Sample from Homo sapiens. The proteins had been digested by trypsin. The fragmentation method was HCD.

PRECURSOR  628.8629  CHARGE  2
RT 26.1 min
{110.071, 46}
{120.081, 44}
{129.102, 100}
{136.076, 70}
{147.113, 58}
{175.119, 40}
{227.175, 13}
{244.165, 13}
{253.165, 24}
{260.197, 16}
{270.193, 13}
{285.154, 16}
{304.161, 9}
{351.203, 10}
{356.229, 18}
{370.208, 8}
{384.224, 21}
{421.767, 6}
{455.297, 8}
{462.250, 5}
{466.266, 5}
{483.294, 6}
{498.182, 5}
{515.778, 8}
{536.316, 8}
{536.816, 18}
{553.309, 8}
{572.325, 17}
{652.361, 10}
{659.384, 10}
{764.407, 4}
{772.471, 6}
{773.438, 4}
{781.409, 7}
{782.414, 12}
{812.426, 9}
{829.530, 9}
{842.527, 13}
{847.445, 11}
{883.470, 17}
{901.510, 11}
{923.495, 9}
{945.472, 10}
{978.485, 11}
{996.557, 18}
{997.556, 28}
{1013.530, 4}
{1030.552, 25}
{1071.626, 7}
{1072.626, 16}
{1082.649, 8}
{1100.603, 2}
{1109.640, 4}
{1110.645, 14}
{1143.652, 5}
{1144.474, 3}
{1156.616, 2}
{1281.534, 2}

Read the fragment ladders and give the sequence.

Since the precursor at m/z 628.8629 has charge 2+, its neutral mass is 1255.711 Da.

y ladder as read from the C-terminus, with water plus a proton (19.018) as the base:
y1 175.119: +156.101 = R
y2 304.161: +129.042 = E
y ion 659.384: +355.223 = an open gap
y ion 772.471: +113.087 = L/I
y ion 901.510: +129.039 = E
y ion 1030.552: +129.042 = E
What remains between the final y ion and the whole peptide (MH+)? 226.17 = perhaps L/I + L/I

Reading, N- to C-terminus: <gap 226.17>EEL<gap 355.223>ER (unresolved stretches are given as masses). Each L may be isoleucine.

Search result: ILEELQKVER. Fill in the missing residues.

IL weighs 226.168, for the gap of 226.17.
QKV weighs 355.222, for the gap of 355.223.
The whole peptide comes to 1255.714 Da, against 1255.711 measured.

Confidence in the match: 99%
Annotation:
y1: 175.119
y2: 304.161
y5: 659.384
y6: 772.471
y7: 901.510
y8: 1030.552
y8^2: 515.778
y9^2: 572.325
b2: 227.175
y8-NH3: 1013.530